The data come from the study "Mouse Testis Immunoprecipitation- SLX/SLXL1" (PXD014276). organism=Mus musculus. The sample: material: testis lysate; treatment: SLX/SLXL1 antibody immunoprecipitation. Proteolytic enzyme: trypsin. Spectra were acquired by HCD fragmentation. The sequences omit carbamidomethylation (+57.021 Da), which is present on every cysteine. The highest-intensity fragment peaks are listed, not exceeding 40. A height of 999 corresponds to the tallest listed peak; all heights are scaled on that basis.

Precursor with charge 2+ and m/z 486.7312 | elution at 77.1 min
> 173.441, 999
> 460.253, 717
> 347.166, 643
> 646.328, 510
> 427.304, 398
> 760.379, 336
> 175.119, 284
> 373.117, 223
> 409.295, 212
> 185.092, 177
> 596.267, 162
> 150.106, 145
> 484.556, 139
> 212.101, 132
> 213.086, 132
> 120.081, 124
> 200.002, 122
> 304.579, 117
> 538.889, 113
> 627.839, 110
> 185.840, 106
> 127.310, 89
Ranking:
1) DPNWIGDR - 0.99
Mods: none | Elemental formula: C42H61N13O14 | Precursor mass error: +1.8 ppm | Matched intensity: 49% | Bonds covered: 5 of 7 | Protein match: Protein CASC3 (Casc3, Q8K3W3) | Protein positions: 267-274 | Taxon: Mus musculus | Order not shown by the fragments: D1-P2, G6-D7
Fragment matches:
m/z 175.119: y1
m/z 347.166: y3
m/z 460.253: y4
m/z 646.328: y5
m/z 760.379: y6
m/z 213.086: b2
m/z 185.092: a2
m/z 212.101: int(PN)